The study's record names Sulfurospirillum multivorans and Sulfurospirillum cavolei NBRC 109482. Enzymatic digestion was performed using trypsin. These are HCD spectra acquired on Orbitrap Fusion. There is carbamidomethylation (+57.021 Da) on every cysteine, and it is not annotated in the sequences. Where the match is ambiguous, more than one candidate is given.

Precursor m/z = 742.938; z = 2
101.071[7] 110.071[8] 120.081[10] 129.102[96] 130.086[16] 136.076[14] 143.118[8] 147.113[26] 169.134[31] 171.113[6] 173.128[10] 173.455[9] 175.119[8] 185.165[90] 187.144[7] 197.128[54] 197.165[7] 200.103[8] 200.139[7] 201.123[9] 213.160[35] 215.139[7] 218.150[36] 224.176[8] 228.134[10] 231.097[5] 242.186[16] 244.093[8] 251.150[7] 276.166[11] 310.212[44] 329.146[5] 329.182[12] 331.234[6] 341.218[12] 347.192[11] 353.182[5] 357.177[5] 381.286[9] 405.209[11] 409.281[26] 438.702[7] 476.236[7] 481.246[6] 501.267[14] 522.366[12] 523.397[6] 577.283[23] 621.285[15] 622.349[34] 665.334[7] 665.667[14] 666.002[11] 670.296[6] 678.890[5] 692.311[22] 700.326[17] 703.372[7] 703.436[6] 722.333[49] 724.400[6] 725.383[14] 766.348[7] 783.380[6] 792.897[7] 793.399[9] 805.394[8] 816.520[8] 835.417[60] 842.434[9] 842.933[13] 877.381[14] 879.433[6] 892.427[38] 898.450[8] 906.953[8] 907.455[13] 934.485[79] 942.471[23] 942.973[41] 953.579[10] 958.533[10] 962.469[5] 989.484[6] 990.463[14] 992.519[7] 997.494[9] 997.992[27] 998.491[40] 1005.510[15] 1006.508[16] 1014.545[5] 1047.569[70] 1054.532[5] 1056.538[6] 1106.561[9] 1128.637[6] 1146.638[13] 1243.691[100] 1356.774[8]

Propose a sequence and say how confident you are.
KLPVIVLTTDETR
Confidence in the match: very high, 99%

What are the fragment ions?
| m/z | ion |
|---|---|
| 1243.691 | y11 |
| 934.485 | y8 |
| 1047.569 | y9 |
| 835.417 | y7 |
| 722.333 | y6 |
| 310.212 | LPV internal |
| 622.349 | y11^2 |
| 409.281 | PVIV internal |
| 242.186 | b2 |
| 621.285 | y5 |
| 1146.638 | y10 |
| 522.366 | PVIVL internal |
| 405.209 | y3 |
| 276.166 | y2 |
| 175.119 | y1 |
| 224.176 | b2-H2O |
| 1356.774 | y12 |
| 1128.637 | y10-H2O |
| 678.890 | y12^2 |
Another precursor seems to contribute: AAENFHITGITLAK/2 at m/z 743.41, with y1 147.113, y2 218.150, y3 331.234, b6 670.296, y7 703.436, b7 783.380, y8 816.520, y9 953.579, b10 1054.532